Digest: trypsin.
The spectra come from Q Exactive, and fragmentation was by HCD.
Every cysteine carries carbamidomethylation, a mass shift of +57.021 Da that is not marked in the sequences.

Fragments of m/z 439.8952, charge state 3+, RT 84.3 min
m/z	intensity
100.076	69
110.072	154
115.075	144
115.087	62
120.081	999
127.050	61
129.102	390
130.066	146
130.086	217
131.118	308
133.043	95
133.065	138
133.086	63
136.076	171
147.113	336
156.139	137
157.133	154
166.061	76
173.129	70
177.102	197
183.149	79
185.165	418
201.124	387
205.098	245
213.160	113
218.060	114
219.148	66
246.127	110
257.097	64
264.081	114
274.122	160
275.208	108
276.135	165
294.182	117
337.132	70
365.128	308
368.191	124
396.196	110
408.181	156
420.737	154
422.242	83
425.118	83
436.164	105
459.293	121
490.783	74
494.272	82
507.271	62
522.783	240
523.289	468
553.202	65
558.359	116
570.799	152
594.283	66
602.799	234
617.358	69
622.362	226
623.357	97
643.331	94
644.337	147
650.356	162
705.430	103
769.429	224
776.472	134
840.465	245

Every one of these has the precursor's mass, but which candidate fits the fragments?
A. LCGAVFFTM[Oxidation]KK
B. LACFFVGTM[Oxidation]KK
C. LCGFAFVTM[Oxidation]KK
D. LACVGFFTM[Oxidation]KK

Candidate C, LCGFAFVTM[Oxidation]KK.

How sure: 0.99
Assigned peaks: 147.113 = y1 +K, 275.208 = y2 +K, 422.242 = y3 +M[Oxidation], 523.289 = y4 +T, 622.362 = y5 +V, 769.429 = y6 +F, 840.465 = y7 +A, 420.737 = y7 2+, 494.272 = y8 2+ +F, 522.783 = y9 2+ +G, 602.799 = y10 2+ +C, 274.122 = b2 +LC, 129.102 = y1-H2O, 130.086 = y1-NH3, 459.293 = y4-CH4SO, 558.359 = y5-CH4SO, 705.430 = y6-CH4SO, 776.472 = y7-CH4SO, 490.783 = y9-CH4SO 2+, 570.799 = y10-CH4SO 2+, 594.283 = y10-NH3 2+, 246.127 = a2, 276.135 = int GFA, 365.128 = int CGF, 436.164 = int CGFA, 120.081 = F immonium, 133.043 = C(cam) immonium